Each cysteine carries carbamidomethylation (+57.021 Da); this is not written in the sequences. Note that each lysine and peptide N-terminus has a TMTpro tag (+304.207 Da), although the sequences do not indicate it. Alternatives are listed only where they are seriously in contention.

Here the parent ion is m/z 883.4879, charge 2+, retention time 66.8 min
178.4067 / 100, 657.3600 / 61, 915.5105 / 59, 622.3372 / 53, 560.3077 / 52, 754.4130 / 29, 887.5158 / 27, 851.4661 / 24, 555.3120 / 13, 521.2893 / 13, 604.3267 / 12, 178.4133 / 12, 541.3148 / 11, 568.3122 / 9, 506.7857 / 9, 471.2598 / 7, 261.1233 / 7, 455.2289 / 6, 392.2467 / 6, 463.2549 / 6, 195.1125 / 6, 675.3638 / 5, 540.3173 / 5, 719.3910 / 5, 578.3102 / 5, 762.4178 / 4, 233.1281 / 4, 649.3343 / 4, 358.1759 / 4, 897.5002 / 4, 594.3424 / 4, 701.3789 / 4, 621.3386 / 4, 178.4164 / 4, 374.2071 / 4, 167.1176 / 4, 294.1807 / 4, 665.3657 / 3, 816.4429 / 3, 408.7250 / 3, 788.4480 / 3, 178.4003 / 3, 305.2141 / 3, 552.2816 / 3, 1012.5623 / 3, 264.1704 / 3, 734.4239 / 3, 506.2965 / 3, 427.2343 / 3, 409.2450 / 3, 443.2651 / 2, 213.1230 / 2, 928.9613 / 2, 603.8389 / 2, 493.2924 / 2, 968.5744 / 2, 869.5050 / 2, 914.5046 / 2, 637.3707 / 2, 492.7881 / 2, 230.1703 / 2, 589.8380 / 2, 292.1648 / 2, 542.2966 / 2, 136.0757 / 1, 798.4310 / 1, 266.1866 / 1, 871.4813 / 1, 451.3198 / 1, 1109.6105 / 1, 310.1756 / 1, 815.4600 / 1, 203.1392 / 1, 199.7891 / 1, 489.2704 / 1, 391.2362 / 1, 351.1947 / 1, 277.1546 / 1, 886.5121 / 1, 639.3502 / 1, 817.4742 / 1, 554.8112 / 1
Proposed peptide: SETPPVPPPPPYLA
Est. probability: 99%
Chemical formula: C78[13C]7H129N15[15N]2O23; Mass error: -0.6 ppm; Explained intensity: 66%; Bonds covered: 11 of 13; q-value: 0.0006; Source protein: Protein PRRC2A (PRRC2A, P48634); Location: 823-836; Observed mass: 1764.961 Da; Cleavage: one end was not made by the enzyme; Order not fixed by the main ion series: P11-Y12, L13-A14
Assigned peaks:
203.1392	y2
463.2549	y4
560.3077	y5
657.3600	y6
754.4130	y7
851.4661	y8
392.2467	b1
521.2893	b2
622.3372	b3
719.3910	b4
816.4429	b5
915.5105	b6
1012.5623	b7
1109.6105	b8
604.3267	b3-H2O
701.3789	b4-H2O
798.4310	b5-H2O
897.5002	b6-H2O
493.2924	a2
594.3424	a3
788.4480	a5
887.5158	a6
167.1176	PP-CO internal
195.1125	PP internal
233.1281	PY-CO internal
261.1233	PY internal
277.1546	YL internal
292.1648	PPP internal
294.1807	PPV internal
358.1759	PPY internal
374.2071	PYL internal
391.2362	PPVP internal
455.2289	PPPY internal
471.2598	PPYL internal
552.2816	PPPPY internal
568.3122	PPPYL internal
649.3343	PPPPPY internal
665.3657	PPPPYL internal
136.0757	imm Y
305.2141	intact tag

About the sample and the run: This one is from Homo sapiens. The sample: strain: HCT116; material: cell lysate; extract: soluble fraction after 48-58 °C heat gradient; multiplexed treatments: water control, O-acetyl-ADP-ribose, ADP-ribose, nicotinamide, NAD, AMP (1 mM each). enzyme=trypsin. Fragmentation: HCD; instrument: Orbitrap Fusion Lumos.